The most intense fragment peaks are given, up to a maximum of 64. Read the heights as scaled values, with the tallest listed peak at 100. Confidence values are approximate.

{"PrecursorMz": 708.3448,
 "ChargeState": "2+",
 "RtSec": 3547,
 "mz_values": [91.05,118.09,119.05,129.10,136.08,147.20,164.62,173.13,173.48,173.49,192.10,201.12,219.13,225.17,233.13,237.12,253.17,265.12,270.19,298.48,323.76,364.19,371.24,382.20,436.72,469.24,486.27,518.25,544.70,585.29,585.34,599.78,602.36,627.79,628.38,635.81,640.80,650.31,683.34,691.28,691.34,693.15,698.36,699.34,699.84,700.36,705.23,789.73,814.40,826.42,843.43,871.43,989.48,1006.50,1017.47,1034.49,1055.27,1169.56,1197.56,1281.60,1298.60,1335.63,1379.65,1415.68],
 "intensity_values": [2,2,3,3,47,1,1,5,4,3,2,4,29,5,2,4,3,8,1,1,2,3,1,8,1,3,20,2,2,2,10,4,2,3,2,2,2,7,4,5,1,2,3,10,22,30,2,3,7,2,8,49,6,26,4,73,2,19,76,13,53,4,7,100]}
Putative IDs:
#1 RITDVDNGYYTV 0.99
Monoisotopic mass: 1414.6729 Da | Error: +1.5 ppm | Share of listed intensity explained: 85% | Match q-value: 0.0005 | Observed mass: 1414.675 Da | Order not shown by the fragments: R1-I2
Fragment assignments: 118.09 = y1+, 136.08 = imm(Y), 201.12 = y2-H2O+, 219.13 = y2+, 237.12 = int(YT-CO), 253.17 = b2-NH3+, 265.12 = int(YT), 270.19 = b2+, 364.19 = y3-H2O+, 371.24 = b3+, 382.20 = y3+, 469.24 = b4-NH3+, 486.27 = b4+, 585.34 = b5+, 640.80 = b11-H2O++, 683.34 = b6-NH3+, 699.34 = p-H2O++, 699.84 = p-NH3++, 700.36 = b6+, 814.40 = b7+, 843.43 = a8+, 871.43 = b8+, 1006.50 = a9+, 1017.47 = b9-NH3+, 1034.49 = b9+, 1169.56 = a10+, 1197.56 = b10+, 1298.60 = b11+, 1415.68 = p+

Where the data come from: In terms of species, the sample is from Homo sapiens. Conditions of this sample: run type: fraction series; strain: SK-N-MC expressing HLA-A*02:01; material: cells; health: Ewing sarcoma; treatment: untreated; extract: HLA class I peptides (bb7.2 immunoprecipitation); fraction: 8. No protease was added before measurement. These spectra were measured on Orbitrap Fusion.